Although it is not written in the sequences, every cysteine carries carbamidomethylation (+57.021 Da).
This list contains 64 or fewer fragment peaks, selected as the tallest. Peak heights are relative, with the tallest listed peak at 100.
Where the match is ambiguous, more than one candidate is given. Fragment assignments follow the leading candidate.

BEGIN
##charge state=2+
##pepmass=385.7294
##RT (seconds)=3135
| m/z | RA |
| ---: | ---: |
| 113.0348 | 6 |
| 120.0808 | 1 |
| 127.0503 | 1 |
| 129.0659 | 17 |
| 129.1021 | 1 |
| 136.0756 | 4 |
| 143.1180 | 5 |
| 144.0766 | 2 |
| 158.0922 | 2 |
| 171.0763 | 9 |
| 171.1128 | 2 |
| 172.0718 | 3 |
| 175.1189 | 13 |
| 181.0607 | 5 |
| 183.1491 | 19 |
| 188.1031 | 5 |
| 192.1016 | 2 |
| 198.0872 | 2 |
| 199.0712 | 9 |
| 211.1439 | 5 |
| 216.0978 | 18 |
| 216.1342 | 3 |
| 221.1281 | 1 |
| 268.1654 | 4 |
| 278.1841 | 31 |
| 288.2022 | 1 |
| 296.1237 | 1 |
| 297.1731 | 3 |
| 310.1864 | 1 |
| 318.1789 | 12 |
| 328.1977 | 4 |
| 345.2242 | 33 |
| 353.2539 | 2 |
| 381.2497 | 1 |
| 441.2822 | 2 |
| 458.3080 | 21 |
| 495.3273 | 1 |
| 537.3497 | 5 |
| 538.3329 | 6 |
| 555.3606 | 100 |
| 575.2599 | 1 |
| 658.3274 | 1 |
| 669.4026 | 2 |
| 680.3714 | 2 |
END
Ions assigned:
143.1180 int(IG-CO)
158.0922 y1-NH3
171.1128 int(IG)
175.1189 y1
183.1491 int(PI-CO)
188.1031 a2
198.0872 b2-H2O
199.0712 b2-NH3
211.1439 int(PI)
216.0978 b2
268.1654 int(PIG)
278.1841 y5²⁺
288.2022 y2
296.1237 b3-NH3
328.1977 y3-NH3
345.2242 y3
381.2497 int(PIGL)
441.2822 y4-NH3
458.3080 y4
538.3329 y5-NH3
555.3606 y5
669.4026 y6
Putative peptide: TNPIGLR
Conf.: secure, 99%
Modified residues: none
Monoisotopic mass: 769.4446 Da
Precursor error: -0.5 ppm
Explained intensity: 78%
Backbone bonds with an ion: 6 of 6
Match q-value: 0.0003
Protein match: Small ribosomal subunit protein uS3 (rpsC, B9L6M7)
Location: 5-11
Observed mass: 769.444 Da
Residues the ladder does not order: none

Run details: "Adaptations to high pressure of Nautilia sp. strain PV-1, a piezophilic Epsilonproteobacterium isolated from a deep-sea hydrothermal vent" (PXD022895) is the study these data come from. The sample was taken from Nautilia sp. PV-1. Experimental condition: strain: PV-1; material: cells; genome: NZ_CP026530. The proteins had been digested by trypsin. These spectra were measured on Q Exactive HF.